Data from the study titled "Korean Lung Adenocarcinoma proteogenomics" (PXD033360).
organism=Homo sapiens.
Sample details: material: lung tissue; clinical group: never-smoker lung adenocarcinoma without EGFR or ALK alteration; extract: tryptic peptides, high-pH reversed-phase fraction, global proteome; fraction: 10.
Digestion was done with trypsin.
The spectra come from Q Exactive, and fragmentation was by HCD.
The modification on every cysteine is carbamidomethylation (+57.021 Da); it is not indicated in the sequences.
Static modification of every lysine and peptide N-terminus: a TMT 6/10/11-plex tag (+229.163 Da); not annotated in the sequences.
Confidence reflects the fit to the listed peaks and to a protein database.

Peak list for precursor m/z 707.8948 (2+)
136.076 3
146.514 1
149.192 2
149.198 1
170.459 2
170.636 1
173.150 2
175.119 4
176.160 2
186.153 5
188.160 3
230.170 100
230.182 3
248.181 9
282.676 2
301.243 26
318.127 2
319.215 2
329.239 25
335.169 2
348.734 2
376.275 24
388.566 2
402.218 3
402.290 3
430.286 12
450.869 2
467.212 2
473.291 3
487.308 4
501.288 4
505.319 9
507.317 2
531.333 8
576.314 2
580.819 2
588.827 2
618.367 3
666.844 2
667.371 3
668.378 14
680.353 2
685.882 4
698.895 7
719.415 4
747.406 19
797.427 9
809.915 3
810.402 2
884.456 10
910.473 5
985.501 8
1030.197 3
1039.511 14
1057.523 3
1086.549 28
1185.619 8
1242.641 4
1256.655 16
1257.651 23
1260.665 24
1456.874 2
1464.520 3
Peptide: VTTSEYEK (99%)
Theoretical neutral mass: 1413.7757 Da
Bond coverage: 7 of 7
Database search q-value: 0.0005
Protein match: 60 kDa heat shock protein, mitochondrial (HSPD1, P10809)
Measured neutral mass: 1413.775 Da
Fragment matches:
  136.076 immonium Y
  230.170 tag ion
  301.243 a(1)
  318.127 int. TSE
  329.239 b(1)
  376.275 y(1)
  402.290 a(2)
  430.286 b(2)
  487.308 y(2)-H2O
  505.319 y(2)
  531.333 b(3)
  618.367 b(4)
  668.378 y(3)
  698.895 p-H2O(2+)
  719.415 a(5)
  747.406 b(5)
  797.427 y(4)
  884.456 y(5)
  910.473 b(6)
  985.501 y(6)
  1039.511 b(7)
  1086.549 y(7)